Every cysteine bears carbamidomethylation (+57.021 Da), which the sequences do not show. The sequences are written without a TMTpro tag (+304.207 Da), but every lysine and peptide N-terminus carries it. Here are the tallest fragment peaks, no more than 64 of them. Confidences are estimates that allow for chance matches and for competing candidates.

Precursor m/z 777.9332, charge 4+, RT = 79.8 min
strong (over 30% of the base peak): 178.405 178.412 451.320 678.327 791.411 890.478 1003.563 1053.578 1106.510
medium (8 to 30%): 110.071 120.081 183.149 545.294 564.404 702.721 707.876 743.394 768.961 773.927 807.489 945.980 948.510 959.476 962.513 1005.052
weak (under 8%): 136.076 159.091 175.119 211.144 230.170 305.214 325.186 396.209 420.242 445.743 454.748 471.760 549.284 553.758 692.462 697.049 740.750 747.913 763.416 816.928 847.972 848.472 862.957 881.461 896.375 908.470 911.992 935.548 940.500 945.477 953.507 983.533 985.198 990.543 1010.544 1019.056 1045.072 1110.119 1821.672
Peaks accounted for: no ion series assigned
Best candidate: no confident match

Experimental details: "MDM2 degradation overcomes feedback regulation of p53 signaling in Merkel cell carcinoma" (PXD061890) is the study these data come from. The sample is from Homo sapiens. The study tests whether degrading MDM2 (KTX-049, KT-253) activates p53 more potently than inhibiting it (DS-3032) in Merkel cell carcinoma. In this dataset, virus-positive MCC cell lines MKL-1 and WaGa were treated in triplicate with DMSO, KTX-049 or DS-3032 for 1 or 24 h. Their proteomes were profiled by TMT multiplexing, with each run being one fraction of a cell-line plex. Digestion enzyme: trypsin. The peptide ions were fragmented by HCD; the mass spectrometer was Orbitrap Fusion Lumos.